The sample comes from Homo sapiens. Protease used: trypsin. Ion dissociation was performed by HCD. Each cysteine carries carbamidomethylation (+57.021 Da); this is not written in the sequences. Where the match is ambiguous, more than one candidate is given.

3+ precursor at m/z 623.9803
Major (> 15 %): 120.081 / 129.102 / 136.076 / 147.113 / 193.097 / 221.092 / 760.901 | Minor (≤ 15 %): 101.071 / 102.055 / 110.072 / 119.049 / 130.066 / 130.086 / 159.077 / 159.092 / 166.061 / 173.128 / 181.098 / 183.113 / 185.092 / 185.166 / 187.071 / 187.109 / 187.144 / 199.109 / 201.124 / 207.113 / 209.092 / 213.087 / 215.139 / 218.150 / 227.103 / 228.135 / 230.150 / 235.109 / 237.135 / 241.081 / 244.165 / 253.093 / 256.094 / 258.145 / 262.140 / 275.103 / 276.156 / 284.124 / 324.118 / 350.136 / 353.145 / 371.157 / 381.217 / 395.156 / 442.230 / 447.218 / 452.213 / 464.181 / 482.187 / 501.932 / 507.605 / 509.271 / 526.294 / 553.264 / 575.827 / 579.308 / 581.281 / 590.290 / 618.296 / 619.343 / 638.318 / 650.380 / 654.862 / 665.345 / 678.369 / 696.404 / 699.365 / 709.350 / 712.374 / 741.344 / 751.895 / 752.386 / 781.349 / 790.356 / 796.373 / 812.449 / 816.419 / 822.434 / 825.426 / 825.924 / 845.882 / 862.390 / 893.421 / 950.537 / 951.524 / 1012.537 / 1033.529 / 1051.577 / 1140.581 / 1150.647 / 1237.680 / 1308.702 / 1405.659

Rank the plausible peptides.
GYEPDASVTKLAEQYAK - very high, 99%

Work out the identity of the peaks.
- y1, 147.113
- y2, 218.150
- y3, 381.217
- y4, 509.271
- y5, 638.318
- y6, 709.350
- y7, 822.434
- y8, 950.537
- y9, 1051.577
- y9 2+, 526.294
- y10, 1150.647
- y10 2+, 575.827
- y11, 1237.680
- y11 2+, 619.343
- y12, 1308.702
- y12 2+, 654.862
- y13 2+, 712.374
- y14 2+, 760.901
- y14 3+, 507.605
- y15 2+, 825.426
- b2, 221.092
- b3, 350.136
- y1-H2O, 129.102
- y1-NH3, 130.086
- y2-NH3, 201.124
- y14-H2O 2+, 751.895
- y14-NH3 2+, 752.386
- y15-H2O 2+, 816.419
- a2, 193.097
- p-NH3 3+, 618.296
- internal AS, 159.077
- internal PD-CO, 185.092
- internal DA, 187.071
- internal SV, 187.109
- internal EP-CO, 199.109
- internal YA-CO, 207.113
- internal EP-H2O, 209.092
- internal PD, 213.087
- internal EP, 227.103
- internal TK, 230.150
- internal YA, 235.109
- internal ASV, 258.145
- internal PDA, 284.124
- internal PDAS, 371.157
- internal LAEQ, 442.230
- imm. Q, 101.071
- imm. E, 102.055
- imm. Y, 136.076
- y15 2+ isotope, 825.924